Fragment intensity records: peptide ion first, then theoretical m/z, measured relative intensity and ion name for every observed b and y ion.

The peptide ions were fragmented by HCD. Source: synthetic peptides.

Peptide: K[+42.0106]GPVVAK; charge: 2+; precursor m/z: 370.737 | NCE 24
513.3395: 1000 y5+
570.3610: 900 y6+
228.1343: 500 b2+
218.1499: 450 y2+
147.1128: 380 y1+
317.2183: 360 y3+
424.2554: 330 b4+
523.3239: 200 b5+
594.3610: 130 b6+
257.1734: 120 y5++
325.1870: 70 b3+
416.2867: 50 y4+

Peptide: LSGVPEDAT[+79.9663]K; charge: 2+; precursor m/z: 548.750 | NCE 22
740.2863: 1000 y6+
357.2133: 360 b4+
896.3761: 210 y8+
201.1234: 150 b2+
983.4081: 100 y9+
258.1448: 90 b3+
370.6468: 40 y6++
492.2077: 20 y9++
147.1128: 10 y1+
839.3546: 10 y7+

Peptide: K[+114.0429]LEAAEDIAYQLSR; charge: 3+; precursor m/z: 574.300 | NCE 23
666.3569: 1000 y5+
871.4156: 950 b7+
737.3940: 910 y6+
503.2936: 430 y4+
436.2114: 270 b7++
1055.5367: 270 b9+
492.7535: 230 b8++
375.2350: 220 y3+
528.2720: 220 b9++
333.6821: 210 y5++
984.4996: 210 b8+
262.1510: 150 y2+
369.2007: 130 y6++
627.3461: 120 b5+
756.3887: 100 b6+
556.3090: 70 b4+
609.8037: 60 b10++
175.1190: 50 y1+
378.6980: 50 b6++
425.7427: 50 y7++
673.8329: 50 b11++
965.5051: 50 y8+
252.1505: 40 y4++
356.2292: 40 b2+
485.2718: 40 b3+
850.4781: 40 y7+
730.3750: 30 b12++
1218.6001: 30 b10+
314.1767: 20 b5++
483.2562: 20 y8++
739.8779: 10 y13++

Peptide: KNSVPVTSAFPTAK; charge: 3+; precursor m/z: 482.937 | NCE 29
416.2504: 1000 y4+
822.4356: 780 y8+
721.3879: 730 y7+
563.3188: 590 y5+
634.3559: 540 y6+
429.2456: 510 b4+
526.2984: 460 b5+
625.3668: 370 b6+
263.6528: 360 b5++
813.4465: 200 b8+
363.7109: 140 b7++
313.1870: 130 b6++
147.1128: 100 y1+
218.1499: 80 y2+
319.1976: 80 y3+
726.4145: 50 b7+
330.1772: 30 b3+
407.2269: 30 b8++
411.7214: 30 y8++
884.4836: 30 b9+
208.6288: 20 y4++

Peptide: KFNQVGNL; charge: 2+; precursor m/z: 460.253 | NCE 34
132.1019: 1000 y1+
518.2722: 655 b4+
617.3406: 379 b5+
788.4050: 356 b7+
674.3621: 322 b6+
246.1448: 253 y2+
276.1707: 92 b2+
259.6397: 80 b4++
303.1663: 69 y3+
402.2347: 46 y4+
337.6847: 23 b6++

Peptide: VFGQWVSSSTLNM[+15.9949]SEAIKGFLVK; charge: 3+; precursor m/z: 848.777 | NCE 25
914.4797: 1000 y17++
1057.0536: 829 y19++
964.0139: 771 y18++
1149.5935: 600 y21++
1150.0750: 571 b21++
247.1441: 314 b2+
618.3035: 286 b5+
432.2242: 229 b4+
870.9637: 229 y16++
717.3719: 200 b6+
827.4476: 200 y15++
147.1128: 86 y1+
246.1812: 57 y2+
304.1656: 57 b3+
563.3552: 57 y5+
676.8658: 57 y12++
691.4501: 57 y6+
733.4078: 57 y13++
783.9316: 57 y14++
1223.1278: 29 y22++

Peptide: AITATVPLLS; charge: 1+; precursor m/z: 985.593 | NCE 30
429.2708: 1000 y4+
458.2609: 210 b5+
286.1761: 160 b3+
219.1339: 150 y2+
357.2133: 100 b4+
528.3392: 80 y5+
557.3293: 80 b6+
185.1284: 70 b2+
332.2180: 40 y3+
654.3821: 10 b7+

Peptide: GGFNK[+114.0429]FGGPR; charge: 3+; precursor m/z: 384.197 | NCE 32
386.2146: 1000 y4+
533.2831: 480 y5+
329.1932: 130 y3+
262.1186: 100 b3+
115.0502: 90 b2+
175.1190: 70 y1+
272.1717: 70 y2+
618.2994: 60 b5+
376.1616: 50 b4+
388.2141: 40 y6++
775.4210: 30 y6+
136.5895: 20 y2++
165.1002: 20 y3++
267.1452: 20 y5++
309.6534: 20 b5++
889.4639: 10 y7+

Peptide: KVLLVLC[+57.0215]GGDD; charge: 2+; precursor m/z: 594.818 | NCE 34
523.1453: 1000 y5+
553.4072: 985 b5+
134.0448: 926 y1+
249.0717: 676 y2+
636.2294: 676 y6+
454.3388: 515 b4+
666.4913: 456 b6+
341.2547: 426 b3+
363.1147: 382 y4+
228.1707: 162 b2+
735.2978: 147 y7+
826.5219: 147 b7+
306.0932: 103 y3+
1055.5918: 73 b10+
883.5434: 44 b8+
848.3818: 15 y8+

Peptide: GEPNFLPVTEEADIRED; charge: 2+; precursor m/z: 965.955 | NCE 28
1273.5907: 1000 y11+
872.9230: 350 y15++
658.3195: 240 b6+
545.2354: 130 b5+
532.2725: 110 y4+
1386.6747: 110 y12+
1077.4695: 80 y9+
637.2990: 50 y11++
419.1885: 40 y3+
847.3792: 30 y7+
976.4218: 30 y8+
1176.5378: 30 y10+
398.1670: 20 b4+
647.2995: 20 y5+
693.8410: 20 y12++
718.3366: 20 y6+
854.4407: 20 b8+
1213.5735: 20 b11+
1533.7432: 20 y13+
187.0713: 10 b2+
284.1241: 10 b3+

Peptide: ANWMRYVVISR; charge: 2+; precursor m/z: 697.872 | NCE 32
175.1190: 1000 y1+
1020.5084: 690 b8+
736.4352: 620 y6+
1133.5924: 310 b9+
372.1666: 300 b3+
1220.6245: 280 b10+
474.3035: 260 y4+
573.3719: 250 y5+
921.4399: 250 b7+
262.1510: 230 y2+
186.0873: 220 b2+
375.2350: 180 y3+
659.3082: 170 b5+
605.3317: 160 y9++
822.3716: 100 b6+
512.2921: 90 y8++
461.2236: 50 b7++
662.3531: 50 y10++
446.7718: 40 y7++
503.2071: 40 b4+
510.7578: 40 b8++
411.6894: 30 b6++
610.8159: 30 b10++
892.5363: 30 y7+

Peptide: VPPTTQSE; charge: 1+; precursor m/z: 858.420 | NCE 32
759.3519: 1000 y7+
197.1284: 160 b2+
662.2991: 150 y6+
624.3351: 90 b6+
395.2289: 40 b4+
496.2766: 30 b5+
711.3672: 30 b7+
363.1510: 20 y3+

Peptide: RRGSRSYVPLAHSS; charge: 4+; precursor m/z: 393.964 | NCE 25
415.2388: 1000 b11+++
622.3546: 460 b11++
391.5598: 330 b10+++
586.8360: 240 b10++
353.8651: 220 b9+++
193.0819: 180 y2+
460.9251: 140 b12+++
321.5141: 100 b8+++
481.7676: 80 b8++
350.7017: 70 b6++
611.3148: 60 y6+
106.0499: 40 y1+
306.1610: 40 y6++
330.1408: 40 y3+
288.4913: 30 b7+++
234.1369: 20 b6+++
401.1779: 20 y4+
205.1262: 10 b5+++
514.2620: 10 y5+
530.2939: 10 b9++

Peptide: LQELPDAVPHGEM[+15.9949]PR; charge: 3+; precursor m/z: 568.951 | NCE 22
732.3510: 1000 y13++
611.2877: 850 y11++
242.1499: 360 b2+
667.8297: 270 y12++
371.1925: 170 b3+
839.3829: 160 y7+
484.2766: 110 b4+
420.1951: 100 y7++
505.2478: 60 y9++
796.3803: 40 y14++
605.2712: 20 y5+
562.7613: 10 y10++
866.4618: 10 b8+